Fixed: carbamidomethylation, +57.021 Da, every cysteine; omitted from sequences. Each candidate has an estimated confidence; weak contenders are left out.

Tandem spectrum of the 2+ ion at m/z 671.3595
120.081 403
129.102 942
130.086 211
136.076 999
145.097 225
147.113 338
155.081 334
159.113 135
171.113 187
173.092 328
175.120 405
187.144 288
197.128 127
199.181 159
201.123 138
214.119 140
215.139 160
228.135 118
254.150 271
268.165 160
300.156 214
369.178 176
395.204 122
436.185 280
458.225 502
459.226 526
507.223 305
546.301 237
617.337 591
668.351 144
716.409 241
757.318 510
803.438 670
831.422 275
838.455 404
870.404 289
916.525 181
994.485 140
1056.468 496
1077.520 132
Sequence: TTTSIGLGDALHR 90%
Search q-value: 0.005
Neutral mass: 1340.704 Da
Residues whose order the peaks leave open: T1-I5, G6-L7, G8-H12
Ions assigned:
175.120,y1 +R
668.351,y6
838.455,y8 +GL

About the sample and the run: Proteolytic enzyme: trypsin. Fragment spectra were generated by HCD and measured on Q Exactive HF.